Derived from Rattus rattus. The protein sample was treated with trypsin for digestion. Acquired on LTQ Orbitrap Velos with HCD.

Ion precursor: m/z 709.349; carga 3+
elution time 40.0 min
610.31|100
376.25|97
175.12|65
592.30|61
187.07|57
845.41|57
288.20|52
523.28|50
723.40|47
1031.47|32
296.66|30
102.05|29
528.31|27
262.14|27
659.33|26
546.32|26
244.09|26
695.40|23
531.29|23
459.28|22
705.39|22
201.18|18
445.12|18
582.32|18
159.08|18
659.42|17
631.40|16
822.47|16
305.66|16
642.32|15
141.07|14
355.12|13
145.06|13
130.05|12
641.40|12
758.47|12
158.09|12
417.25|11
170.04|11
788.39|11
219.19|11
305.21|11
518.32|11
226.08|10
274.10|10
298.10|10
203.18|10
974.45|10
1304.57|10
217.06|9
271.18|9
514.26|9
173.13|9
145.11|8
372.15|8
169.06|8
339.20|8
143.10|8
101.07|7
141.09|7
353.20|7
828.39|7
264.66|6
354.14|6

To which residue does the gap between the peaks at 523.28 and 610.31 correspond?
The spacing of 87.03 matches serine (S), whose residue mass is 87.03.

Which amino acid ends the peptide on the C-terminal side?
The residue is arginine (R).

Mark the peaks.
y1 +R 175.12 | y2 +I 288.20 | y3 +E 417.25 | y4 +N 531.29 | y6 +EQ 788.39 | y7 +G 845.41 | y8 +E 974.45 | y9 +G 1031.47 | y12 +SGE 1304.57 | b1 +(itraq8)-A 376.25 | b2 +M(ox) 523.28 | b3 +S 610.31 | b4 +L 723.40 | b5 +V 822.47 | y1-NH3 158.09 | y2-NH3 271.18 | y4-NH3 514.26 | y5-NH3 642.32 | y7-NH3 828.39 | b2-CH4SO 459.28 | b3-CH4SO 546.32 | b3-H2O 592.30 | b4-H2O 705.39 | b5-CH4SO 758.47 | a3 582.32 | a4 695.40 | SG internal 145.06 | GE-CO internal 159.08 | GE-H2O internal 169.06 | GE internal 187.07 | NE-H2O internal 226.08 | NE internal 244.09 | SGE internal 274.10 | EQN-H2O internal 354.14 | EQN internal 372.15 | imm Q 101.07 | imm E 102.05 | cleaved tag 305.21

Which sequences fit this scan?
(itraq8)-AM(ox)SLVSGEGEGEQNEIR
Estimated confidence: near certain

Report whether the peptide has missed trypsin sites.
None were missed.

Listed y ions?
y1, y2, y3, y4, y6, y7, y8, y9 and y12.

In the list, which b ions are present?
b1, b2, b3, b4 and b5.

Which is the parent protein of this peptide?
Inositol 1,4,5-trisphosphate-gated calcium channel ITPR3 (Itpr3, Q63269, Rattus norvegicus), residues 2606 to 2622.